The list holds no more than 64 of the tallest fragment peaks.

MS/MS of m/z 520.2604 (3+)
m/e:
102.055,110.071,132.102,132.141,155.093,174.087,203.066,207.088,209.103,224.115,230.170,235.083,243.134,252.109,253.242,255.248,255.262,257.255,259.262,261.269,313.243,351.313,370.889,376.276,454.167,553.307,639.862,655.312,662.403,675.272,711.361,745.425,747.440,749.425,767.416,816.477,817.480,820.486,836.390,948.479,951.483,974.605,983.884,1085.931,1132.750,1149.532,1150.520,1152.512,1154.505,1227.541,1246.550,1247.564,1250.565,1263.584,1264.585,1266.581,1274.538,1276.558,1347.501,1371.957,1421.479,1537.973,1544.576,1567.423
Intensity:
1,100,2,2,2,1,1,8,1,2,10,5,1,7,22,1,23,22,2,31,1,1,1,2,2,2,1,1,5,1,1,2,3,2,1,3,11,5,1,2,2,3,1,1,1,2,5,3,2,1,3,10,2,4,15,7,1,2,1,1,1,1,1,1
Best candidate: HNSDSDRK(+229.16)EEL, 0.70
Neutral mass: 1557.759 Da
Marked peaks:
y1 +L: 132.10
y4 +K(+229.16)EE: 747.44
y7++ +SDR: 553.31
y10++ +NSD: 711.36
b2 +HN: 252.11
b4 +SD: 454.17
y2-H2O: 243.13
b2-NH3: 235.08
a2: 224.12
imm. E: 102.06
imm. H: 110.07
tag ion: 230.17

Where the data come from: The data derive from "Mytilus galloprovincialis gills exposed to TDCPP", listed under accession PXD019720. Taxonomy: Mytilus galloprovincialis. Recorded for this sample: run type: fraction series; material: gills; mixed conditions: control, solvent control (acetone) and TDCPP 10 µg/L at 7 and 28 days; extract: high pH reversed-phase peptide fraction; fraction: fraction 4. The peptides result from digestion with trypsin. The spectra were recorded on LTQ Orbitrap Elite.